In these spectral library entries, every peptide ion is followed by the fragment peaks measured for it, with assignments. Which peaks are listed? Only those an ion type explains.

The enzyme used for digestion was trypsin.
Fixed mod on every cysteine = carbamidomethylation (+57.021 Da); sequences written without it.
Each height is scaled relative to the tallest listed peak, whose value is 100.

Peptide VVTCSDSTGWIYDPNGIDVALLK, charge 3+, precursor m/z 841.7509
199.145; I=13 <b2>,
201.123; I=9 <int VT>,
212.103; I=10 <int PN>,
260.197; I=11 <y2>,
279.097; I=9 <int YD>,
373.281; I=6 <y3>,
392.183; I=12 <int IYD>,
444.317; I=12 <y4>,
464.146; I=8 <int TCSD>,
497.234; I=9 <int PNGID>,
511.804; I=9 <y10-NH3++>,
520.312; I=48 <y10++>,
543.388; I=10 <y5>,
658.417; I=18 <y6>,
662.282; I=7 <b6>,
828.525; I=17 <y8>,
832.350; I=8 <b8-H2O>,
889.371; I=14 <b9-H2O>,
942.568; I=14 <y9>,
1039.617; I=100 <y10>,
1065.464; I=9 <a10>,
1075.446; I=8 <b10-H2O>,
1093.466; I=18 <b10>,
1154.651; I=27 <y11>,
1206.557; I=10 <b11>,
1317.709; I=33 <y12>
Certainty: 0.99

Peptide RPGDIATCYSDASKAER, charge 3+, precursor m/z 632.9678
133.043; I=49 <imm. C(cam)>,
136.076; I=100 <imm. Y>,
175.119; I=39 <y1>,
331.184; I=24 <y6++>,
426.209; I=21 <b4>,
432.215; I=9 <y8++>,
503.290; I=21 <y4>,
539.293; I=24 <b5>,
590.327; I=38 <y5>,
610.329; I=36 <b6>,
626.965; I=23 <prec-H2O+++>,
661.365; I=26 <y6>,
693.366; I=22 <b7-H2O>,
711.375; I=28 <b7>,
776.389; I=52 <y7>,
863.419; I=72 <y8>,
871.402; I=56 <b8>,
1026.477; I=43 <y9>
Certainty: 0.99

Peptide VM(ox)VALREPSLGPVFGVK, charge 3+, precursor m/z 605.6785
129.103; I=17 <y1-H2O>,
130.086; I=9 <y1-NH3>,
143.118; I=3 <int VA-CO>,
147.113; I=20 <y1>,
169.134; I=6 <int PV-CO>,
171.113; I=3 <int VA>,
183.113; I=13 <b2-CH4SO>,
197.128; I=6 <int PV>,
201.123; I=4 <int SL>,
219.115; I=8 <a2>,
246.181; I=6 <y2>,
247.111; I=42 <b2>,
303.203; I=11 <y3>,
346.179; I=8 <b3>,
408.225; I=2 <b7++>,
450.272; I=12 <y4>,
551.317; I=2 <int PSLGPV>,
584.349; I=12 <prec-CH4SO+++>,
643.366; I=6 <y12++>,
646.391; I=9 <y6>,
699.912; I=14 <y13++>,
703.414; I=19 <y7>,
735.428; I=53 <y14++>,
775.948; I=2 <y15-H2O++>,
784.962; I=100 <y15++>,
815.446; I=2 <b7>,
826.484; I=12 <y16-CH4SO++>,
858.479; I=18 <y16++>,
999.518; I=2 <b9>,
1000.578; I=9 <y10>,
1266.696; I=2 <b12>
Certainty: 0.99